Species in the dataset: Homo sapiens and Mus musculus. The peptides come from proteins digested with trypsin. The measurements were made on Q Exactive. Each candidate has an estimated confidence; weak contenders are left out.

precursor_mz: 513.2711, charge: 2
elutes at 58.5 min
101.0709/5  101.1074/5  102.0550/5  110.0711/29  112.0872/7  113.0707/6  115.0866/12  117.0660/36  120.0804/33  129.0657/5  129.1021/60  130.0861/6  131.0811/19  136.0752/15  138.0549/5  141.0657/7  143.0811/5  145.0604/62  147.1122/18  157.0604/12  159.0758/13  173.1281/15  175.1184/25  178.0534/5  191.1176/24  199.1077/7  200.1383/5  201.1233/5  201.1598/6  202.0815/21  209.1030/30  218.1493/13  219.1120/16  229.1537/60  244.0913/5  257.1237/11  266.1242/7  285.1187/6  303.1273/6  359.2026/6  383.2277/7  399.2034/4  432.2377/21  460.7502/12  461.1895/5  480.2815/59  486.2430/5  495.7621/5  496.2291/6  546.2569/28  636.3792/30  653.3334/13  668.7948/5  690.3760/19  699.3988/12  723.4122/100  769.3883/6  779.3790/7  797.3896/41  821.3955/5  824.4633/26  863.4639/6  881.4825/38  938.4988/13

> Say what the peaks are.
112.0872 [imm(R-NH3)] | 117.0660 [a2] | 131.0811 [GT-CO internal] | 141.0657 [GT-H2O internal] | 145.0604 [b2] | 159.0758 [GT internal] | 202.0815 [b3] | 229.1537 [y2] | 285.1187 [b4-H2O] | 303.1273 [b4] | 383.2277 [y4] | 399.2034 [b9++] | 432.2377 [y9-H2O++] | 460.7502 [y10-H2O++] | 480.2815 [y5] | 546.2569 [b6] | 636.3792 [y6] | 723.4122 [y7] | 769.3883 [a9] | 779.3790 [b9-H2O] | 797.3896 [b9] | 824.4633 [y8] | 863.4639 [y9-H2O] | 881.4825 [y9] | 938.4988 [y10]

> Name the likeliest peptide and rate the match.
SGGTSRPPGPL [high]

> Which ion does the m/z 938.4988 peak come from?
The signal at m/z 938.4988 is annotated y10: the last 10 residues (GGTSRPPGPL), charge 1+.

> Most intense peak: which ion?
That's y7 at m/z 723.4122, in other words the last 7 residues (SRPPGPL), charge 1+.